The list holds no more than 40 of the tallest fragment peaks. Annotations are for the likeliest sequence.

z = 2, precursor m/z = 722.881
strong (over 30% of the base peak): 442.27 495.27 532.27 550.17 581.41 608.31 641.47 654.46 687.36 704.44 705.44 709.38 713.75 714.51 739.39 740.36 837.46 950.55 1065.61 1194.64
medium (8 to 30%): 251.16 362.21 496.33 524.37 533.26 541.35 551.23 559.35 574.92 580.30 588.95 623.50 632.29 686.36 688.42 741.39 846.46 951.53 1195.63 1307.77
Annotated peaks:
524.37 → y4
581.41 → y5
709.38 → y6
837.46 → y7
950.55 → y8
1065.61 → y9
1194.64 → y10
1307.77 → y11
654.46 → y11^2
251.16 → b2
495.27 → b4
608.31 → b5
632.29 → b11^2
362.21 → b3-H2O
846.46 → b7-H2O
623.50 → b11-H2O^2
580.30 → a5
588.95 → b10^2 or y10-H2O^2
713.75 → parent-H2O^2
496.33 → b4 13C
951.53 → y8 13C
1195.63 → y10 13C
Peptide call: HLEDIKQGRVSY, high, 99%
Chemical formula: C63H101N19O20
Calculated mass: 1443.7470 Da
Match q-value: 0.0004
From protein: FRAS1-related extracellular matrix protein 2 (FREM2, Q5SZK8)
Species: Homo sapiens
Residues the ladder does not order: R9-S11

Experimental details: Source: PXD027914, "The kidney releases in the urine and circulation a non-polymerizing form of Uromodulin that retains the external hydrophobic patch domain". Source organism: Homo sapiens. Sample conditions: method: Orbitrap Fusion Lumos, chymotrypsin digest, CID. The proteins had been digested by chymotrypsin. Fragmentation | CID. The fragment scans are low resolution (about ±0.5 m/z).